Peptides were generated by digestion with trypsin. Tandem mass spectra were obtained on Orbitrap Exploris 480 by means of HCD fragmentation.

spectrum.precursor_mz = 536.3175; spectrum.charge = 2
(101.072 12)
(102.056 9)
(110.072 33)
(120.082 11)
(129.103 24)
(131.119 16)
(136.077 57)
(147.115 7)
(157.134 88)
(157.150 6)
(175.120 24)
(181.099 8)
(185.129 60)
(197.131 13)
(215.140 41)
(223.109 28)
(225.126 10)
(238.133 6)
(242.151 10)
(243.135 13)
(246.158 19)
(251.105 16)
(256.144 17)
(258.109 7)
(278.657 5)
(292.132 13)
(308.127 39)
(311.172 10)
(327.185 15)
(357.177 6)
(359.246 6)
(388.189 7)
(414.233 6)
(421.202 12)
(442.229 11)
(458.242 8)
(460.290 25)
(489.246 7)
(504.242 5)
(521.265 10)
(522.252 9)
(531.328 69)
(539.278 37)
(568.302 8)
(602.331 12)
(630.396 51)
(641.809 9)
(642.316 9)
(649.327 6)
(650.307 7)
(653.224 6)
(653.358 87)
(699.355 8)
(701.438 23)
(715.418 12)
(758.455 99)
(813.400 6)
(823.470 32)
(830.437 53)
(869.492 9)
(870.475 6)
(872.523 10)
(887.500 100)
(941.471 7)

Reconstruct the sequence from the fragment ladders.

Charge 2+ and m/z 536.3175 put the neutral mass of the precursor at 1070.620 Da.

y series from the C-terminal end, starting value H2O + H+ (19.018):
y1 175.120: +156.102 = R
y2 246.158: +71.038 = A
y3 359.246: +113.088 = L/I
y4 460.290: +101.044 = T
y5 531.328: +71.038 = A
y6 630.396: +99.068 = V
y7 701.438: +71.042 = A
y8 758.455: +57.017 = G
y9 887.500: +129.045 = E
Step from the final y ion to the whole peptide (MH+): 184.13 = a mass that would fit A + L/I

Stepping through the b ions from the N-terminus, beginning from a proton (1.007):
b2 185.129: +184.122 = a mass that would fit A + L/I
b(n) 442.229: +257.100 = a mass that would fit A + W, or E + Q

Putting the steps together: <gap 184.122>EGAVATLAR. This is not a full sequence. Leu and Ile weigh the same, so both are written L.

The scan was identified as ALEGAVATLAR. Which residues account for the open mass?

184.122 Da is AL, whose residues add up to 184.121.
Whole peptide: calculated 1070.608 Da, measured 1070.620.

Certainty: 0.99
Matched peaks: 102.056 = Imm-E, 157.134 = a2, 175.120 = y1, 185.129 = b2, 197.131 = internal TL-18, 215.140 = internal TL, 225.126 = internal LE-18, 243.135 = internal LE, 246.158 = y2, 258.109 = internal EGA, 359.246 = y3, 442.229 = b5, 460.290 = y4, 531.328 = y5, 630.396 = y6, 701.438 = y7, 758.455 = y8, 869.492 = y9-18, 870.475 = y9-17, 887.500 = y9
Likely co-fragmented peptide: LQDLLNEAR (2+), giving 242.151 = b2, 357.177 = b3, 489.246 = y4, 602.331 = y5, 715.418 = y6, 830.437 = y7